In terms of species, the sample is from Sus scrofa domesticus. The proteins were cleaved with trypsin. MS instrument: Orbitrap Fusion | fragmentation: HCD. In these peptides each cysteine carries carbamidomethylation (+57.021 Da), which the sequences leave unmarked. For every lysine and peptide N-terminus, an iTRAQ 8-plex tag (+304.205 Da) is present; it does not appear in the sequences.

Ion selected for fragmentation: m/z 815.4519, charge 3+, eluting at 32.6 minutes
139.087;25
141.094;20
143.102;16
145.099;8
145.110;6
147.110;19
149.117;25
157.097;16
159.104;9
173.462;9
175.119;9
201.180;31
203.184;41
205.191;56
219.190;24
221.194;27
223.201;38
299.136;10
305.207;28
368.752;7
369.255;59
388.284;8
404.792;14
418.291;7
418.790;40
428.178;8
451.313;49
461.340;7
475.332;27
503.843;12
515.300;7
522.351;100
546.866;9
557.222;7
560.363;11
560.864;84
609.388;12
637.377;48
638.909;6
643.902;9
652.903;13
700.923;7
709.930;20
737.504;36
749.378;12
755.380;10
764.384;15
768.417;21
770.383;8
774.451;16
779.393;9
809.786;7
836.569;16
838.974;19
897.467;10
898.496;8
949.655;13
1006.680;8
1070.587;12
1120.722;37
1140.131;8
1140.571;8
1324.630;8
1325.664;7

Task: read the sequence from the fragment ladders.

Precursor neutral mass is 2443.334 Da (m/z 815.4519, charge state 3+).

The y-ion series, read from the C-terminus, with a start of 19.018 (water plus a proton):
y1 451.313: +432.295 = K(+304.21)
y2 522.351: +71.038 = A
y3 637.377: +115.026 = perhaps D
y4 768.417: +131.040 = M
y5 897.467: +129.050 = E
y 1324.630: +427.163 = a gap, left open
The last y ion falls 1119.71 short of MH+, which corresponds to a gap, left open

b ladder from the N-terminus, baseline proton = 1.007:
b1 737.504: +736.497 = K(+304.21) with the terminal +304.21
b2 836.569: +99.065 = V
b3 949.655: +113.086 = L/I
b4 1006.680: +57.025 = G
b5 1120.722: +114.042 = N

From these steps alone: KVLGN[427.163]EM[115.026]AK. L is written for L/I.

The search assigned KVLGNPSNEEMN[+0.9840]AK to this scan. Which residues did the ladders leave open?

Gap 427.163 -> PSNE (427.170)
Gap 115.026 -> N[+0.9840] (115.027)
Total: 2443.351 Da calculated, 2443.334 Da from the precursor.

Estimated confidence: 99%
Ion assignments:
b(1)^2: 369.255
b(2)^2: 418.790
PSNE internal: 428.178
y(1): 451.313
b(3)^2: 475.332
b(4)^2: 503.843
y(2): 522.351
b(5)^2: 560.864
b(6)^2: 609.388
y(3): 637.377
b(7)-H2O^2: 643.902
b(7)^2: 652.903
b(8)-H2O^2: 700.923
b(8)^2: 709.930
b(1): 737.504
y(4): 768.417
b(9)^2: 774.451
precursor-NH3^3: 809.786
b(2): 836.569
b(10)^2: 838.974
y(5): 897.467
b(3): 949.655
b(4): 1006.680
b(5): 1120.722
y(9): 1324.630